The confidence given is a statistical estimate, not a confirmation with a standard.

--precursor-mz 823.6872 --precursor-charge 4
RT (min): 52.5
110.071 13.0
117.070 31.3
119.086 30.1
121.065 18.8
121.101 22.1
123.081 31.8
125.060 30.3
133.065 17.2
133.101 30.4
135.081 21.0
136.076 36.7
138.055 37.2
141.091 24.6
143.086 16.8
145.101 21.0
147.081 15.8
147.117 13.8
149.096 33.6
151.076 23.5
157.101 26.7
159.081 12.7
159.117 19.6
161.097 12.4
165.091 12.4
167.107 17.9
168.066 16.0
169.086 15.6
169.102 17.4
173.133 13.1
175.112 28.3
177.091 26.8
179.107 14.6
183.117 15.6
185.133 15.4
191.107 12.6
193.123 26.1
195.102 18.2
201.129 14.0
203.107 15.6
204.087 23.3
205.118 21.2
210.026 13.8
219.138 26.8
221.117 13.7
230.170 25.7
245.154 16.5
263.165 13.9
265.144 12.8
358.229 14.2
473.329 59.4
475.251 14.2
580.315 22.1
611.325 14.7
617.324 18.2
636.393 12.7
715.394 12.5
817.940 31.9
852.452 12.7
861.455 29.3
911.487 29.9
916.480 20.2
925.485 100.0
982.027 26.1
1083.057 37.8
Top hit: (+229.16)-KDGGQYALVAAC(+57.02)AAGGQGHAMIVEAYPK(+229.16)
Assignment confidence: 0.35
Annotation:
473.329	y2
636.393	y3
715.394	b5
475.251	b7²⁺
110.071	Imm-H
136.076	Imm-Y
230.170	whole tag

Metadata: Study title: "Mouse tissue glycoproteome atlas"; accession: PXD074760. The sample was prepared from Mus musculus. Proteins were proteolysed with trypsin. Fragment spectra were generated by HCD and measured on Orbitrap Exploris 240.